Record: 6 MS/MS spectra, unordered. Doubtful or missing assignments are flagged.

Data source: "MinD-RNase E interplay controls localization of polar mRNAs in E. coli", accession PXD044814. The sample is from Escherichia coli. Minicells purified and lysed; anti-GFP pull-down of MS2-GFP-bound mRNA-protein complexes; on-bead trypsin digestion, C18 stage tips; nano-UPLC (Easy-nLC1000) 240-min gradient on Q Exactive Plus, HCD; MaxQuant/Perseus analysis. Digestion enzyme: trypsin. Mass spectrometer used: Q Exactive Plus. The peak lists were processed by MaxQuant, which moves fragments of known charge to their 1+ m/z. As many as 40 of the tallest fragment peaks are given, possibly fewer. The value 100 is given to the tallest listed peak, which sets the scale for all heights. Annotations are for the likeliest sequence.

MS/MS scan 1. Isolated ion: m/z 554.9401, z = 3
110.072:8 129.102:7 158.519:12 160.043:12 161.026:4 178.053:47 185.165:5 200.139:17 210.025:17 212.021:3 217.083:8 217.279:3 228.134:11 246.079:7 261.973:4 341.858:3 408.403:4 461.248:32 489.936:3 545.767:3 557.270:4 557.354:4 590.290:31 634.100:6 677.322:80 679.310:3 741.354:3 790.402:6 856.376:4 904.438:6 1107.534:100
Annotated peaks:
677.322,y6
461.248,y4
590.290,y5
200.139,a2
228.134,b2
217.083,internal-SE
790.402,y7
557.270,b5
856.376,b8-NH3
741.354,b7-H2O
Best candidate: NLNNTTTNLSEAQSR
Confidence: almost certain
PTMs: none | Explained intensity: 43%

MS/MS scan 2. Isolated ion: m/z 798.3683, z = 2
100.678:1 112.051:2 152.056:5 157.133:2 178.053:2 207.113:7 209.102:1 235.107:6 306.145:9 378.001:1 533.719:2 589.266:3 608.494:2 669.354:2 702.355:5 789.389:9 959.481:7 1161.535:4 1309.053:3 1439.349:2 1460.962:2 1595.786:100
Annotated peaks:
306.145,b3
959.481,y9
207.113,a2
235.107,b2
702.355,y6
1161.535,y11
589.266,y5
Best candidate: SFAESDGTVINNEGR
Confidence: highly likely
PTMs: none | Explained intensity: 24%

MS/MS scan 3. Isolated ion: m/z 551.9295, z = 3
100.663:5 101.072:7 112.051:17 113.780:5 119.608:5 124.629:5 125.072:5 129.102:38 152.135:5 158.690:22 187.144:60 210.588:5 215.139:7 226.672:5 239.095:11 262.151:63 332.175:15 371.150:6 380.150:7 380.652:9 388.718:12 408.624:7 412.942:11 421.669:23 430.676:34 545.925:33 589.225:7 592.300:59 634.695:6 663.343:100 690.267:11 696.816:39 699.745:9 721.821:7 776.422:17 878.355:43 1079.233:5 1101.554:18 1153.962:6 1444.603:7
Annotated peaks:
663.343,y6
262.151,y2
187.144,internal-TI-CO
592.300,y5
878.355,b8
696.816,b13^2+
545.925,p-H2O^3+
776.422,y7
332.175,y6^2+
388.718,y7^2+
690.267,b6
589.225,b5
101.072,immonium Q
215.139,internal-TI
Best candidate: M(+15.99)ET(-18.01)TQTSTIASKDSR
Confidence: less likely
Other possibilities: M(+15.99)ETT(-18.01)QTSTIASKDSR, less likely; M(+15.99)ETTQT(-18.01)STIASKDSR, less likely; M(+15.99)ETTQTST(-18.01)IASKDSR, less likely
Too few site-determining ions to place the modification firmly.

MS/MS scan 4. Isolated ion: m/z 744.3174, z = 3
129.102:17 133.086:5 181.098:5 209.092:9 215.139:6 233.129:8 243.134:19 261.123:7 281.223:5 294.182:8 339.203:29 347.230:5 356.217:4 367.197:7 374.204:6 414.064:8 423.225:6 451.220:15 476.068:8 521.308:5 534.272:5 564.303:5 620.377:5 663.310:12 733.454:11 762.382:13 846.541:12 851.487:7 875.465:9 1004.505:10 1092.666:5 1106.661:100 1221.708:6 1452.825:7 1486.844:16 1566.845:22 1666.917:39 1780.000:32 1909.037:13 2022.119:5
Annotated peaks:
762.382,y6
663.310,y5
1004.505,y8
875.465,y7
414.064,b3
534.272,y4
Best candidate: C(+47.98)DM(+15.99)VDDEELLELVEMEVR
Confidence: about even

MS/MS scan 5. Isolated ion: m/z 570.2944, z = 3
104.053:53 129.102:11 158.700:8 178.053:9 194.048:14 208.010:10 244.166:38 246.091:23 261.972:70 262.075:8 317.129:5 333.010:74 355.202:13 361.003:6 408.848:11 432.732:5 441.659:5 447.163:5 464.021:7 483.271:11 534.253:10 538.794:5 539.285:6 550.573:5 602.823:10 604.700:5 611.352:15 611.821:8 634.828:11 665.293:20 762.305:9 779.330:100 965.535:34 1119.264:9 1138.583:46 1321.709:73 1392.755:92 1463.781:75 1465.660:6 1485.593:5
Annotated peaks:
1392.755,y13
1463.781,y14
1321.709,y12
104.053,immonium M
244.166,y2
965.535,y9
246.091,b3
611.352,y6
355.202,y3-NH3
129.102,y1-H2O
483.271,y9^2+
602.823,y11-H2O^2+
611.821,y11^2+
317.129,b4
538.794,y10-NH3^2+
Best candidate: GGMAAVEQPEKPAAQPK
Confidence: highly likely
PTMs: none | Explained intensity: 50%

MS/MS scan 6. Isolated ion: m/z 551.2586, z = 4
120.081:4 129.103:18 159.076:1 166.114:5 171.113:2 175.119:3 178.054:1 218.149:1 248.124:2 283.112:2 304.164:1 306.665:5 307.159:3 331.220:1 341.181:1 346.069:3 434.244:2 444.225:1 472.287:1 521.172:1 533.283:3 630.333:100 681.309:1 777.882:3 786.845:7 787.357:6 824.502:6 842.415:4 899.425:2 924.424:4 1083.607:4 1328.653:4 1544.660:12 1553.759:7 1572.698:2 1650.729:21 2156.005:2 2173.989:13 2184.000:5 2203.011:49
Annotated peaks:
630.333,y5
1553.759,y13
786.845,b13^2+
306.665,y5-H2O^2+
166.114,y2^2+
842.415,y7
1083.607,y9
120.081,immonium F
307.159,y5-NH3^2+
175.119,y1
533.283,y4
1572.698,b13
331.220,y2
341.181,internal-KPD
521.172,b4
Best candidate: M(+15.99)D(-18.01)EFKPEDELKPDPSDRR
Confidence: less likely
Other possibilities: M(+15.99)DE(-18.01)FKPEDELKPDPSDRR, less likely
Too few site-determining ions to place the modification firmly.